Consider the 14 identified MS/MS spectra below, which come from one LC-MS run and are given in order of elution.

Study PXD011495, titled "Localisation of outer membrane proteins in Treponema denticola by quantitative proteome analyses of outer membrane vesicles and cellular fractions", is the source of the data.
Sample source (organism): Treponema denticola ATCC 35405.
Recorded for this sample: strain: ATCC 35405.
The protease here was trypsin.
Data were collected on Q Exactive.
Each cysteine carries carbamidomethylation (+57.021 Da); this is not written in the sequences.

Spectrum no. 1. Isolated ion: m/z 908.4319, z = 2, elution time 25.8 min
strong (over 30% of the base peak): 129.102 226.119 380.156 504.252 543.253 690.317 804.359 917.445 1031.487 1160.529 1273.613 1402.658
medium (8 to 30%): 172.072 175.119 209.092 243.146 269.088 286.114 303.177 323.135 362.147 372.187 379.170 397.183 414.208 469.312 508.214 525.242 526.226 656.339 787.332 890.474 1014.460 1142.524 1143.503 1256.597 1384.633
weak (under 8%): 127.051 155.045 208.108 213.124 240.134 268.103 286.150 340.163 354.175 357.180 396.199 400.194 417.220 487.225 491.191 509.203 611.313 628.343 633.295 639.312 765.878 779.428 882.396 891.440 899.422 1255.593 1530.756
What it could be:
#1 GNNKEIENINGESNQR [firm]
Modified residues: none
Molecular formula: C71H118N26O30
Neutral mass: 1814.849 Da
Fragment annotation: 155.045 b(2)-NH3; 172.072 b(2); 175.119 y(1); 243.146 int(NK); 268.103 b(3)-H2O; 269.088 b(3)-NH3; 286.114 b(3); 286.150 y(2)-NH3; 303.177 y(2); 354.175 int(NKE-H2O); 357.180 int(IEN); 372.187 int(NKE); 396.199 b(4)-H2O; 397.183 b(4)-NH3; 400.194 y(3)-NH3; 414.208 b(4); 417.220 y(3); 487.225 y(4)-NH3; 504.252 y(4); 525.242 b(5)-H2O; 526.226 b(5)-NH3; 543.253 b(5); 628.343 a(6); 633.295 y(5); 639.312 b(6)-NH3; 656.339 b(6); 690.317 y(6); 765.878 y(13)++; 787.332 y(7)-NH3; 804.359 y(7); 882.396 b(8)-NH3; 899.422 b(8); 917.445 y(8); 1014.460 y(9)-NH3; 1031.487 y(9); 1142.524 y(10)-H2O; 1143.503 y(10)-NH3; 1160.529 y(10); 1255.593 y(11)-H2O; 1256.597 y(11)-NH3; 1273.613 y(11); 1384.633 y(12)-H2O; 1402.658 y(12); 1530.756 y(13)

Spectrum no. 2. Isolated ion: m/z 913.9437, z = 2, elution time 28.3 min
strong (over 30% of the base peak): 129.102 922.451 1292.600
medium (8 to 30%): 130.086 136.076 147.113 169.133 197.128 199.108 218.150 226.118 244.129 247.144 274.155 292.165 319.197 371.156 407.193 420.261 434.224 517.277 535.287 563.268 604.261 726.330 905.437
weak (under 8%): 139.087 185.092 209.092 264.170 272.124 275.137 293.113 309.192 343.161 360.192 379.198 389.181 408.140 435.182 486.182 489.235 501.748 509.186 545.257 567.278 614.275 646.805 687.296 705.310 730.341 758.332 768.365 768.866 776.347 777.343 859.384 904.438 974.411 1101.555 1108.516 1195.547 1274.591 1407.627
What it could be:
#1 KYKDPSGEPVYEDTAK [firm]
Modified residues: none
Molecular formula: C81H123N19O29
Neutral mass: 1825.873 Da
Fragment annotation: 129.102 y(1)-H2O; 130.086 y(1)-NH3; 136.076 Imm-Y; 147.113 y(1); 169.133 int(PV-CO); 185.092 int(PS); 197.128 int(PV); 218.150 y(2); 244.129 int(KD); 264.170 a(2); 274.155 b(2)-H2O; 275.137 b(2)-NH3; 292.165 b(2); 293.113 int(YE); 319.197 y(3); 360.192 int(PVY); 371.156 int(PSGE); 407.193 int(YKD); 408.140 int(YED); 420.261 b(3); 434.224 y(4); 489.235 int(EPVY); 501.748 b(9)++; 509.186 int(YEDT); 517.277 b(4)-H2O; 535.287 b(4); 545.257 y(5)-H2O; 563.268 y(5); 567.278 int(PSGEPV); 604.261 int(PVYED); 646.805 y(12)++; 705.310 int(PVYEDT); 726.330 y(6); 768.365 y(14)++; 768.866 y(14)++ M+1; 904.438 y(8)-H2O; 905.437 b(8); 922.451 y(8); 1101.555 b(10); 1108.516 y(10); 1195.547 y(11); 1274.591 y(12)-H2O; 1292.600 y(12); 1407.627 y(13)

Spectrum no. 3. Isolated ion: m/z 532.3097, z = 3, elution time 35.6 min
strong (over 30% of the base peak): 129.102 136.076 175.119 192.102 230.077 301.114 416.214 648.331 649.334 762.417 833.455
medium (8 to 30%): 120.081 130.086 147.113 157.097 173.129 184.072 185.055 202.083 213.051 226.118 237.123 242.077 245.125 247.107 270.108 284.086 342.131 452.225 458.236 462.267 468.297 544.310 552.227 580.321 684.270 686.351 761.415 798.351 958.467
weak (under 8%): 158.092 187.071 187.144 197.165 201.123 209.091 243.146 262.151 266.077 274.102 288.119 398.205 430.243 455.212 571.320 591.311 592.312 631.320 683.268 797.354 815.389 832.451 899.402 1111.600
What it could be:
#1 KINKPEDILKPGDK [good]
Modified residues: none
Molecular formula: C71H123N19O22
Neutral mass: 1593.907 Da
Fragment annotation: 129.102 y(1)-H2O; 130.086 y(1)-NH3; 147.113 y(1); 398.205 y(4)-H2O; 416.214 y(4); 544.310 y(5); 1111.600 y(10)

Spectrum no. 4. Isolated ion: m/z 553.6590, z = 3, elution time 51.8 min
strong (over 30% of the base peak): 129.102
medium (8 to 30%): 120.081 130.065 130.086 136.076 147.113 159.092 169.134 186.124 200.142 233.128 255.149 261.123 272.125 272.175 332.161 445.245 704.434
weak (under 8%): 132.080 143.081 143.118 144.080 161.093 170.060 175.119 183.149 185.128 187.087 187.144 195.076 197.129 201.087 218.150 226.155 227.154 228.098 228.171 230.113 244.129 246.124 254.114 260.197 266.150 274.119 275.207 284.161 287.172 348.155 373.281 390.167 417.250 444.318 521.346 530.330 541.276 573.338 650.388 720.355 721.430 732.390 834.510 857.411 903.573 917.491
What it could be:
#1 TGKPVSWAKPYAIIK [firm]
Modified residues: none
Molecular formula: C80H127N19O19
Neutral mass: 1657.955 Da
Fragment annotation: 129.102 y(1)-H2O; 130.086 y(1)-NH3; 136.076 Imm-Y; 147.113 y(1); 159.092 Imm-W; 187.144 y(3)++; 260.197 y(2); 287.172 b(3); 373.281 y(3); 444.318 y(4); 704.434 y(6); 903.573 y(8)

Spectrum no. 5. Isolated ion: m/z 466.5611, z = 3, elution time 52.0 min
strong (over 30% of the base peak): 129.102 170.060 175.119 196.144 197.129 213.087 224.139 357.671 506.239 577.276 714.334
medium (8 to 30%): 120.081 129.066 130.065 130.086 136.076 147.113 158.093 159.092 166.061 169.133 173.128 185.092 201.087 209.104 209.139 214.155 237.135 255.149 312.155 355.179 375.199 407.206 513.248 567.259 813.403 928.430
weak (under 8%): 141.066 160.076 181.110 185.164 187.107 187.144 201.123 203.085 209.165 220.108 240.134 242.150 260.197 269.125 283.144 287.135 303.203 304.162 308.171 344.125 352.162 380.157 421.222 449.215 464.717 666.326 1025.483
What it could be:
#1 QLMPDVHAMAER [firm]
Modified residues: none
Molecular formula: C58H96N18O18S2
Neutral mass: 1396.661 Da
Fragment annotation: 158.093 y(1)-NH3; 175.119 y(1); 181.110 int(HA-CO); 185.092 int(PD-CO); 201.087 int(AE); 203.085 int(AM); 209.104 int(HA); 209.139 int(VH-CO); 213.087 int(PD); 214.155 a(2); 224.139 b(2)-H2O; 237.135 int(VH); 242.150 b(2); 287.135 y(2)-NH3; 304.162 y(2); 308.171 int(VHA); 312.155 int(PDV); 344.125 int(MPD); 352.162 int(DVH); 355.179 b(3)-H2O; 357.671 y(6)++; 375.199 y(3); 407.206 y(7)++; 449.215 int(PDVH); 464.717 y(8)++; 506.239 y(4); 513.248 y(9)++; 567.259 b(5)-H2O; 577.276 y(5); 666.326 b(6)-H2O; 714.334 y(6); 813.403 y(7); 928.430 y(8); 1025.483 y(9)

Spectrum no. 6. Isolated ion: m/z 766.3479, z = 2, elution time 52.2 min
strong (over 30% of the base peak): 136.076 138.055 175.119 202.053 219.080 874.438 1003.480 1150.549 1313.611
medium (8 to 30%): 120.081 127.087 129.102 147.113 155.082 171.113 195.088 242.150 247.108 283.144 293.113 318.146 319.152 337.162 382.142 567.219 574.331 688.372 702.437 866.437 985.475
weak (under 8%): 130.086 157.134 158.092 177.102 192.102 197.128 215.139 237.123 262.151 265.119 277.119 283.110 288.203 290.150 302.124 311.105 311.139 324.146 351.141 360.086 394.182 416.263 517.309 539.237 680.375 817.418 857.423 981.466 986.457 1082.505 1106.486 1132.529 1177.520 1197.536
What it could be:
#1 AM[Oxidation]YFEGENGTQIR [firm]
Modified residues: oxidation on M2
Molecular formula: C65H98N18O23S
Neutral mass: 1530.681 Da
Fragment annotation: 120.081 Imm-F; 136.076 Imm-Y; 155.082 b(2)-CH4SO; 158.092 y(1)-NH3; 175.119 y(1); 219.080 b(2); 242.150 int(QI); 277.119 int(FE); 283.110 int(M[Oxidation]Y-CO); 283.144 int(YF-CO); 288.203 y(2); 311.105 int(M[Oxidation]Y); 311.139 int(YF); 318.146 b(3)-CH4SO; 382.142 b(3); 416.263 y(3); 517.309 y(4); 574.331 y(5); 688.372 y(6); 817.418 y(7); 874.438 y(8); 985.475 y(9)-H2O; 986.457 y(9)-NH3; 1003.480 y(9); 1132.529 y(10)-H2O; 1150.549 y(10); 1313.611 y(11)

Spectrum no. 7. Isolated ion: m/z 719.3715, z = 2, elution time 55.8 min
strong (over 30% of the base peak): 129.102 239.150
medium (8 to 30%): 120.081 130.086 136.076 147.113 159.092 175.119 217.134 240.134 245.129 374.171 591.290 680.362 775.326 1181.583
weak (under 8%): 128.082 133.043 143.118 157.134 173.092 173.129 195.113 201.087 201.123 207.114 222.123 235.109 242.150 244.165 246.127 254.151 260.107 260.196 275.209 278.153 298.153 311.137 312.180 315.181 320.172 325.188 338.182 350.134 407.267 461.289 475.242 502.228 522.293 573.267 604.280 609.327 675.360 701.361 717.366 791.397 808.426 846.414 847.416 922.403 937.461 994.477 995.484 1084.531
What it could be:
#1 QKPFEQASDFLK [firm]
Modified residues: none
Molecular formula: C66H100N16O20
Neutral mass: 1436.728 Da
Fragment annotation: 120.081 Imm-F; 129.102 y(1)-H2O; 130.086 y(1)-NH3; 147.113 y(1); 239.150 b(2)-H2O; 240.134 b(2)-NH3; 260.196 y(2); 350.134 int(SDF); 374.171 int(PFE); 407.267 y(3); 502.228 int(PFEQ); 522.293 y(4); 573.267 int(PFEQA); 591.290 y(10)++; 609.327 y(5); 680.362 y(6); 791.397 y(7)-NH3; 808.426 y(7); 937.461 y(8); 1084.531 y(9); 1181.583 y(10)

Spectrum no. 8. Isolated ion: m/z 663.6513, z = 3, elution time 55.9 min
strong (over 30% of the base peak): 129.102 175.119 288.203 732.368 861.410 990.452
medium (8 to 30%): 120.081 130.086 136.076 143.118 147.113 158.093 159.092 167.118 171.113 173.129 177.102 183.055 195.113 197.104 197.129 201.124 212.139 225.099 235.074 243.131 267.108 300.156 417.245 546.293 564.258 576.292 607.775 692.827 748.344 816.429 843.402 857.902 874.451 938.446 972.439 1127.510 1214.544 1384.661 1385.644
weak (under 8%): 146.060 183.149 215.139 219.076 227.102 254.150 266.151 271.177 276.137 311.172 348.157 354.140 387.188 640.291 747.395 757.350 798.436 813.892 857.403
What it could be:
#1 KM[Oxidation]SLEGLSHEEWEELR [firm]
Modified residues: oxidation on M2
Molecular formula: C85H133N23O30S
Neutral mass: 1987.932 Da
Fragment annotation: 143.118 int(GL-CO); 158.093 y(1)-NH3; 159.092 Imm-W; 171.113 int(GL); 173.129 int(SL-CO); 175.119 y(1); 197.104 int(SH-CO); 201.124 int(SL); 212.139 b(2)-CH4SO; 215.139 int(LE-CO); 225.099 int(SH); 235.074 int(M[Oxidation]S); 243.131 int(LE); 267.108 int(HE); 271.177 y(2)-NH3; 276.137 b(2); 288.203 y(2); 300.156 int(LEG); 348.157 int(M[Oxidation]SL); 354.140 int(SHE); 387.188 int(SLEG); 417.245 y(3); 546.293 y(4); 564.258 y(8)++; 607.775 y(9)++; 692.827 y(11)++; 732.368 y(5); 748.344 y(12)-H2O++; 757.350 y(12)++; 798.436 b(8)-CH4SO; 813.892 y(13)++; 843.402 y(6)-H2O; 857.403 y(14)++; 857.902 y(14)++ M+1; 861.410 y(6); 972.439 y(7)-H2O; 990.452 y(7); 1127.510 y(8); 1214.544 y(9); 1384.661 y(11)

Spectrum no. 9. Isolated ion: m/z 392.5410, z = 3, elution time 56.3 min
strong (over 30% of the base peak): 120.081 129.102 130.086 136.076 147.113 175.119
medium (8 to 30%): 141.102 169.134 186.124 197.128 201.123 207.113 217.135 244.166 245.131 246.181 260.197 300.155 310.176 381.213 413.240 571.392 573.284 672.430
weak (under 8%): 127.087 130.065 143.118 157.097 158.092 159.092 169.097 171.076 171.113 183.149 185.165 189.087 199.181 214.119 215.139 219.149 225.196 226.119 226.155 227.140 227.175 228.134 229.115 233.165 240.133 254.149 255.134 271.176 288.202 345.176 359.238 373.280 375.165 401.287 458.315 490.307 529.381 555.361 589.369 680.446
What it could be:
#1 TDKFFGVAYK [good]
Modified residues: none
Molecular formula: C57H82N12O15
Neutral mass: 1174.601 Da
Fragment annotation: 120.081 Imm-F; 129.102 y(1)-H2O; 130.086 y(1)-NH3; 136.076 Imm-Y; 147.113 y(1); 189.087 a(2); 228.134 int(GVA); 310.176 y(2); 345.176 b(3); 381.213 y(3)
Likely interfering peptide: IGEILLK/2 at m/z 393.26, with 171.113 b(2); 260.197 y(2); 300.155 b(3); 373.280 y(3); 413.240 b(4); 672.430 y(6)

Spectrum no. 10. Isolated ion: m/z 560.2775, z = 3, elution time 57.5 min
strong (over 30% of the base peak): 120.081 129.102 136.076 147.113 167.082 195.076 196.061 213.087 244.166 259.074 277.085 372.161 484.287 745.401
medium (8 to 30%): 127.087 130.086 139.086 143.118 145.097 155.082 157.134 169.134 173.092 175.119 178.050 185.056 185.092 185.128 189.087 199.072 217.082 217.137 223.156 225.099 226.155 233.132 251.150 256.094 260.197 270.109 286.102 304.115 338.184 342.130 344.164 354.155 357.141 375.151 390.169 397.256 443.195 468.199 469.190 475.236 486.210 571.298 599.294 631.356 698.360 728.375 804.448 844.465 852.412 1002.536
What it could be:
#1 EM[Oxidation]IATDSAVNFSHIK [firm]
Modified residues: oxidation on M2
Molecular formula: C72H115N19O25S
Neutral mass: 1677.811 Da
Fragment annotation: 120.081 Imm-F; 129.102 y(1)-H2O; 130.086 y(1)-NH3; 147.113 y(1); 213.087 b(2)-CH4SO; 259.074 b(2)-H2O; 260.197 y(2); 277.085 b(2); 286.102 int(TDS-H2O); 304.115 int(TDS); 338.184 int(SHI); 372.161 b(3)-H2O; 375.151 int(ATDS); 390.169 b(3); 397.256 y(3); 443.195 b(4)-H2O; 484.287 y(4); 486.210 int(NFSH); 631.356 y(5); 728.375 y(6)-NH3; 745.401 y(6); 844.465 y(7); 1002.536 y(9)

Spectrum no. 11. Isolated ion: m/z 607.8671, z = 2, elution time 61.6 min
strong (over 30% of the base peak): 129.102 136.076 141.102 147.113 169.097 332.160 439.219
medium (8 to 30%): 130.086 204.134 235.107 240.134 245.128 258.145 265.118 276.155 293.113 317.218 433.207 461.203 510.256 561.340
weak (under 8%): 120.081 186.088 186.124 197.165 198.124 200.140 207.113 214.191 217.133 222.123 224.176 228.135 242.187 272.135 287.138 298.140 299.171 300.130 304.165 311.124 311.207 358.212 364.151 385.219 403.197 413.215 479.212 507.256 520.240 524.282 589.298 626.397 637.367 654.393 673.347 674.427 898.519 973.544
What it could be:
#1 KINANIPFLGK [firm]
Modified residues: none
Molecular formula: C57H95N15O14
Neutral mass: 1213.720 Da
Fragment annotation: 120.081 Imm-F; 129.102 y(1)-H2O; 130.086 y(1)-NH3; 147.113 y(1); 186.124 y(2)-H2O; 204.134 y(2); 214.191 a(2); 224.176 b(2)-H2O; 242.187 b(2); 317.218 y(3); 524.282 b(5)-NH3; 561.340 y(5); 626.397 a(6); 637.367 b(6)-NH3; 654.393 b(6); 674.427 y(6); 898.519 b(8); 973.544 y(9)

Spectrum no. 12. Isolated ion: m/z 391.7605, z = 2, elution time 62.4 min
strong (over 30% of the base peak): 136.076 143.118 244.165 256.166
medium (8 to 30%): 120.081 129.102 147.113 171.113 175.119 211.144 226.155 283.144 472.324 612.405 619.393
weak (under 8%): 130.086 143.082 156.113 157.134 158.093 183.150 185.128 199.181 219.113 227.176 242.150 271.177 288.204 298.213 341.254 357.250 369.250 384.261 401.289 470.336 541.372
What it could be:
#1 GIAALLPK [firm]
Modified residues: none
Molecular formula: C37H67N9O9
Neutral mass: 781.506 Da
Fragment annotation: 129.102 y(1)-H2O; 130.086 y(1)-NH3; 143.082 int(AA); 143.118 a(2); 147.113 y(1); 157.134 int(IA-CO); 171.113 b(2); 183.150 int(LP-CO); 185.128 int(IA); 199.181 int(LL-CO); 211.144 int(LP); 226.155 y(2)-H2O; 227.176 int(LL); 242.150 b(3); 244.165 y(2); 256.166 int(IAA); 298.213 int(ALL); 357.250 y(3); 369.250 int(IAAL); 470.336 y(4); 541.372 y(5); 612.405 y(6)

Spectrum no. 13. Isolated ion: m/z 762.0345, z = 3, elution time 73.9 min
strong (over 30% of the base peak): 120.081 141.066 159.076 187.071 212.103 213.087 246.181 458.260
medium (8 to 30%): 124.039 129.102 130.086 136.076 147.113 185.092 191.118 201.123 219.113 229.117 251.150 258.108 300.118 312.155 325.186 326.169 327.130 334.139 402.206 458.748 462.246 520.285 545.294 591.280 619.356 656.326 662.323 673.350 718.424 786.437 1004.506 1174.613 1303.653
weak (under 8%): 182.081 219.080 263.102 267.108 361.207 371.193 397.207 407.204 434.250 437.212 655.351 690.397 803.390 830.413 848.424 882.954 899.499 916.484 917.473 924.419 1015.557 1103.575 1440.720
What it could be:
#1 GEAFDPNLHEAVSMIQSPDVK [firm]
Modified residues: none
Molecular formula: C99H154N26O34S
Neutral mass: 2283.082 Da
Fragment annotation: 120.081 Imm-F; 129.102 y(1)-H2O; 130.086 y(1)-NH3; 147.113 y(1); 159.076 a(2); 185.092 int(SP); 187.071 b(2); 191.118 int(AF-CO); 212.103 int(PN); 213.087 int(DP); 219.080 int(SM); 219.113 int(AF); 246.181 y(2); 251.150 int(LH); 258.108 b(3); 263.102 int(FD); 267.108 int(HE); 300.118 int(SPD); 312.155 int(PDV); 325.186 int(PNL); 327.130 int(DPN); 334.139 int(AFD); 361.207 y(3); 437.212 int(HEAV); 458.260 y(4); 462.246 int(PNLH); 545.294 y(5); 656.326 y(6)-NH3; 662.323 int(PNLHEA); 673.350 y(6); 786.437 y(7); 882.954 y(16)++; 917.473 y(8); 1004.506 y(9); 1103.575 y(10); 1174.613 y(11); 1303.653 y(12); 1440.720 y(13)

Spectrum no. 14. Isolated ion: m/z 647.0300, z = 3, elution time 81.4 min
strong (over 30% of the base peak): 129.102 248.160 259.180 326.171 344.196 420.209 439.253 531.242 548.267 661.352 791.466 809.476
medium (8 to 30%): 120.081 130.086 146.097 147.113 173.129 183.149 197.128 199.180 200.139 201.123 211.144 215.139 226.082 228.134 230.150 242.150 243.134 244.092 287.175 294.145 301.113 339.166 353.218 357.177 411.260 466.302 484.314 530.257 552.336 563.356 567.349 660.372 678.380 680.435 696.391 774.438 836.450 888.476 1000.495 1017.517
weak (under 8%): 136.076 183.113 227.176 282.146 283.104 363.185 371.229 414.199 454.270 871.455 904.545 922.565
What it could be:
#1 ELKPLDLIENLLQGDTK [firm]
Modified residues: none
Molecular formula: C86H147N21O29
Neutral mass: 1938.068 Da
Fragment annotation: 129.102 y(1)-H2O; 130.086 y(1)-NH3; 147.113 y(1); 183.149 int(PL-CO); 199.180 int(LI-CO); 200.139 int(NL-CO); 211.144 int(PL); 215.139 a(2); 226.082 int(EN-H2O); 227.176 int(LI); 228.134 int(NL); 230.150 y(2)-H2O; 242.150 int(LQ); 243.134 b(2); 244.092 int(EN); 248.160 y(2); 301.113 int(QGD); 326.171 int(PLD); 339.166 int(IEN-H2O); 353.218 b(3)-H2O; 357.177 int(IEN); 363.185 y(3); 371.229 b(3); 414.199 int(LQGD); 420.209 y(4); 439.253 int(PLDL); 530.257 y(5)-H2O; 531.242 y(5)-NH3; 548.267 y(5); 552.336 int(PLDLI); 563.356 b(5)-H2O; 661.352 y(6); 678.380 b(6)-H2O; 696.391 b(6); 774.438 y(7); 791.466 b(7)-H2O; 809.476 b(7); 871.455 y(8)-NH3; 888.476 y(8); 904.545 b(8)-H2O; 922.565 b(8); 1000.495 y(9)-NH3; 1017.517 y(9)